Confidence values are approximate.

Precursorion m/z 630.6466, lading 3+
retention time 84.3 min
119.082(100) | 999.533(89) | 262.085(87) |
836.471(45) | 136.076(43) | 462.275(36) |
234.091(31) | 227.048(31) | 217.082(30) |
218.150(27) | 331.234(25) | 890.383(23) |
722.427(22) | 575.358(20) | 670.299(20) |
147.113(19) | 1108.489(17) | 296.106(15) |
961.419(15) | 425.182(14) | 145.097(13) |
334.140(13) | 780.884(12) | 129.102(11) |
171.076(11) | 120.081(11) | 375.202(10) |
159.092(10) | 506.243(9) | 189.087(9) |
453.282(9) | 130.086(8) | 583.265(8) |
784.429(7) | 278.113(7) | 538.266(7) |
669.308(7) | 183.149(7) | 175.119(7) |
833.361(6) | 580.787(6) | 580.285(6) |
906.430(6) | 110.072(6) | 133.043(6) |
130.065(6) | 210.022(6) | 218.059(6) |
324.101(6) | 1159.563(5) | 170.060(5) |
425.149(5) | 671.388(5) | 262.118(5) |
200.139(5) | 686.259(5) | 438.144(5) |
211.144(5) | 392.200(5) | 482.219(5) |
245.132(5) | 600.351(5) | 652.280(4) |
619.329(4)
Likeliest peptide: TDLPLK[+114.0429]FAGYSTC[+57.0215]FR, probability 0.99
Elemental formula: C85H128N22O25S; Calculated monoisotopic mass: 1888.9142 Da; Matched intensity: 23%; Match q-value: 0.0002; Species: Phaffia rhodozyma; Residues the ladder does not order: T1-D2, P4-K6, C13-F14
Assigned peaks: y_1 175.119; y_3 482.219; y_4 583.265; y_5 670.299; y_6 833.361; y_7 890.383; y_8 961.419; y_9 1108.489; y_12²⁺ 780.884; b_2 217.082; a_2 189.087; internal PLK[+114.0429] 453.282; internal PLK[+114.0429]F 600.351; internal PLK[+114.0429]FA 671.388; imm(F) 120.081; imm(C(cam)) 133.043; imm(Y) 136.076
Apparently also in the isolation window: TC[+57.0215]YNFIMLAK, 2+, precursor 630.81. Ions: y_1 147.113; y_2 218.150; b_2 262.085; y_3 331.234; b_3 425.149; y_4 462.275; y_5 575.358; b_5 686.259; y_6 722.427; y_7 836.471; y_8 999.533; y_9 1159.563

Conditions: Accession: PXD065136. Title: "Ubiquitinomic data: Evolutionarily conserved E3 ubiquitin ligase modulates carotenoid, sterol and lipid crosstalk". Sample: Phaffia rhodozyma. Experimental condition: strain: CBS 6938; genotype: wild type; material: cells; time: 12 h culture; extract: K-ε-GG ubiquitin remnant peptide enrichment. Cleavage enzyme: trypsin. Spectra were acquired by HCD fragmentation; the instrument was Q Exactive HF-X.